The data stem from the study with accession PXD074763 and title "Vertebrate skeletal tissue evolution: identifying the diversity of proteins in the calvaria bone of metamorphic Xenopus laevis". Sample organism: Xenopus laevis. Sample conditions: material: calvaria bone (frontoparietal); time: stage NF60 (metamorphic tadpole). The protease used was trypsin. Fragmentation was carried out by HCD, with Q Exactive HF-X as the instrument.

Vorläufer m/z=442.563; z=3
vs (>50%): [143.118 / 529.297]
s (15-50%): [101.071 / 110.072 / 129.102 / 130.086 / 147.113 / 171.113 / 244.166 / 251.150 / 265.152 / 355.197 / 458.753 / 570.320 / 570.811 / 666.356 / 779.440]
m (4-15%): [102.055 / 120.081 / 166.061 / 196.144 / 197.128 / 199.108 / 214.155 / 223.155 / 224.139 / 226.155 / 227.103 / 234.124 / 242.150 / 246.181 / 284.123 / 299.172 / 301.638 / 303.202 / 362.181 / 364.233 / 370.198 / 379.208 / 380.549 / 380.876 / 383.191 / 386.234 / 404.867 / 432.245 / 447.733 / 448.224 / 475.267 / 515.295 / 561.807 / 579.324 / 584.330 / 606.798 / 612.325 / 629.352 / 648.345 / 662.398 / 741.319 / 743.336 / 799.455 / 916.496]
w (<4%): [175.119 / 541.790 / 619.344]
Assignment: IPEETHFVEPK - 0.90
Formula: C61H92N14O19; Monoisotopic mass: 1324.6663 Da; Intensity explained: 25%; Bonds covered: 4 of 10; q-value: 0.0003; Neutral mass: 1324.667 Da
Fragment matches:
102.055	Imm-E
110.072	Imm-H
120.081	Imm-F
129.102	y1-H2O
130.086	y1-NH3
147.113	y1
226.155	y2-H2O
244.166	y2
355.197	y3-H2O
370.198	y6-NH3^2
404.867	y10^3
606.798	y10^2
619.344	y5